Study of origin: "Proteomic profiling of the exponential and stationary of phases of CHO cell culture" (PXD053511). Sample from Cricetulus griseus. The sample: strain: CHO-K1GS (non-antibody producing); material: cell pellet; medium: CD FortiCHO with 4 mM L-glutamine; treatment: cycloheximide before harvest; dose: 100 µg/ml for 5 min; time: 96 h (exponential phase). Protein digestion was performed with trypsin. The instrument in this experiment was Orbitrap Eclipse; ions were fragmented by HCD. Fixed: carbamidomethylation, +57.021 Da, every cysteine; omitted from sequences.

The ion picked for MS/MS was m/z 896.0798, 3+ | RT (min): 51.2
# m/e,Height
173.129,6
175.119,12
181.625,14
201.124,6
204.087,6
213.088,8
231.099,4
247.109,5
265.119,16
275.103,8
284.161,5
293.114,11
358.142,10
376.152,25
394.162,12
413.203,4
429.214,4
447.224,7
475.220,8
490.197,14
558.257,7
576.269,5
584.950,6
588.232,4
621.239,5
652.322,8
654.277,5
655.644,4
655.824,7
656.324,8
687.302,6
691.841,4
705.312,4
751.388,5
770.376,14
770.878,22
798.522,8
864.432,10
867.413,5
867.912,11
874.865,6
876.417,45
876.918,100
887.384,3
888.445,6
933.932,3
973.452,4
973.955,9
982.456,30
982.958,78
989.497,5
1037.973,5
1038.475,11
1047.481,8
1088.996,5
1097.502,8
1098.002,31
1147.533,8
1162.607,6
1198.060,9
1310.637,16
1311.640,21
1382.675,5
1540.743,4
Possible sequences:
1. EYTVTEPDPDGTAPSHTHVYQWR (very high)
Modified residues: none
Elemental formula: C119H168N32O40
Monoisotopic mass: 2685.2096 Da
Precursor mass error: +3.0 ppm
Explained intensity: 46%
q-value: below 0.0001
Assigned peaks: 175.119 -> y_1, 652.322 -> y_4, 751.388 -> y_5, 888.445 -> y_6, 989.497 -> y_7, 1310.637 -> y_10, 655.824 -> y_10++, 770.376 -> y_13++, 876.417 -> y_15++, 933.932 -> y_16++, 982.456 -> y_17++, 1097.502 -> y_19++, 293.114 -> b_2, 394.162 -> b_3, 867.413 -> y_15-H2O++, 867.912 -> y_15-NH3++, 973.452 -> y_17-H2O++, 1037.973 -> y_18-H2O++, 1038.475 -> y_18-NH3++, 1088.996 -> y_19-NH3++, 275.103 -> b_2-H2O, 376.152 -> b_3-H2O, 475.220 -> b_4-H2O, 576.269 -> b_5-H2O, 705.312 -> b_6-H2O, 265.119 -> a_2, 656.324 -> y_10++ isotope, 770.878 -> y_13++ isotope, 973.955 -> y_17-H2O++ isotope, 1311.640 -> y_10 isotope